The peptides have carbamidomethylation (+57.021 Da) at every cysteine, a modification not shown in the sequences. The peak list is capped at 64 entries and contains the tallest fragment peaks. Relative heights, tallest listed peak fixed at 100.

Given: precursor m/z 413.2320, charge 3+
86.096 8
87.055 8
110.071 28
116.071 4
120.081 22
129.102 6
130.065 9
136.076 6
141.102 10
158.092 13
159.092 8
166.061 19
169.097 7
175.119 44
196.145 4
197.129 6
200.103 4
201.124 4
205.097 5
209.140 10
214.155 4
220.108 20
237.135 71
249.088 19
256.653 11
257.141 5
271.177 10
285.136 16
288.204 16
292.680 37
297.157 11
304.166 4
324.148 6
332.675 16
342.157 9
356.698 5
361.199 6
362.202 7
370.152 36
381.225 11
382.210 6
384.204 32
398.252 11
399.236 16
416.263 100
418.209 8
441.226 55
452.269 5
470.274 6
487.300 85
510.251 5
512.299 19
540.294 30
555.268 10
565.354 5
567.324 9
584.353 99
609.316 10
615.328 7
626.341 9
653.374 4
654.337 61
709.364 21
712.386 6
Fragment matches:
175.119  y1 +R
288.204  y2 +L
416.263  y3 +Q
487.300  y4 +A
584.353  y5 +P
292.680  y5^2+
399.236  y7^2+ +VN
237.135  b2 +VH
384.204  b3 +F
441.226  b4 +G
540.294  b5 +V
654.337  b6 +N
158.092  y1-NH3
271.177  y2-NH3
398.252  y3-H2O
470.274  y4-NH3
567.324  y5-NH3
209.140  a2
512.299  a5
626.341  a6
141.102  PA-CO internal
169.097  PA internal
200.103  AQ internal
205.097  FG internal
257.141  HF-CO internal
285.136  HF internal
297.157  PAQ internal
304.166  FGV internal
342.157  HFG internal
382.210  VNPA internal
418.209  FGVN internal
86.096  imm(L/I)
87.055  imm(N)
110.071  imm(H)
120.081  imm(F)
Peptide: VHFGVNPAQLR 99%
PTMs: none; Molecular formula: C56H88N18O14; Theoretical neutral mass: 1236.6727 Da; Bond coverage: 9 of 10; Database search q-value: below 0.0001; Order taken from the database: V1-H2

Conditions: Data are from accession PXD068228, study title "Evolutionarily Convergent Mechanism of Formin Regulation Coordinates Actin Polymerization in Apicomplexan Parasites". Sample: Toxoplasma gondii ME49. Conditions of this sample: strain: ME49; extract: in-gel tryptic digest. Digestion protease: trypsin. Mass spectrometer: Orbitrap Eclipse.